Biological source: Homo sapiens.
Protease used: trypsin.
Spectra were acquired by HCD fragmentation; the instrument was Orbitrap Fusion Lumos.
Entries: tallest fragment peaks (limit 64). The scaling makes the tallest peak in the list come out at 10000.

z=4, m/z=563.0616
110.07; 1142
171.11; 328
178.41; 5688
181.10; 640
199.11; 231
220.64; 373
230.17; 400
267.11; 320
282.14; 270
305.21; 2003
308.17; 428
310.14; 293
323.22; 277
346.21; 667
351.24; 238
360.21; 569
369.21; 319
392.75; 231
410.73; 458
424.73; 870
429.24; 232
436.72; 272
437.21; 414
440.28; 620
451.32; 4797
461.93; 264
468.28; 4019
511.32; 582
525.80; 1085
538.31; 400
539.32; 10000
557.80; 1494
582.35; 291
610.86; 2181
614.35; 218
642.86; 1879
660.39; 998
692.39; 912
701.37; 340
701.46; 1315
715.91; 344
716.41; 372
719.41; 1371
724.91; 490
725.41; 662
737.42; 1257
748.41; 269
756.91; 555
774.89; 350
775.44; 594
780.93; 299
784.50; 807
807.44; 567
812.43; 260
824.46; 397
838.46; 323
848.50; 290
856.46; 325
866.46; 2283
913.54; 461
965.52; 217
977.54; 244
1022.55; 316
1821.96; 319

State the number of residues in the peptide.
14 amino acid residues.

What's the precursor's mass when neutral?
It is 2248.217 Da, since (m/z − 1.00728) × 4 gives that value.

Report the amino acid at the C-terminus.
K (lysine).

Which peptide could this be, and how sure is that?
[TMTpro]-YAPTEVGLHEM[Oxidation]HIK[TMTpro]
Posterior probability: 0.99

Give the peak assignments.
b2 539.32, y1 451.32, b1 468.28, b5 866.46, y8-CH4SO^2 610.86, whole tag 305.21, y8^2 642.86, y6^2 557.80, b4-H2O 719.41, y3 701.46, b4 737.42, H immonium 110.07, y6-CH4SO^2 525.80, y9-CH4SO^2 660.39, y9^2 692.39, y4-CH4SO 784.50, y10-CH4SO^2 iso1 725.41, int PT-H2O 181.10, a1 440.28, y11-CH4SO^2 775.44, a2 511.32, y11^2 807.44, y10^2 756.91, y10-CH4SO^2 724.91, y5-CH4SO 913.54, int GLH 308.17, int GLHE 437.21, b11^2 774.89, b10^2 701.37, int GL 171.11, a5 838.46, int HE 267.11, b7 1022.55, y7-CH4SO^2 582.35, y4 848.50, y9^3 461.93, y5 977.54, y3^2 351.24, int PT 199.11, y7^2 614.35, b6 965.52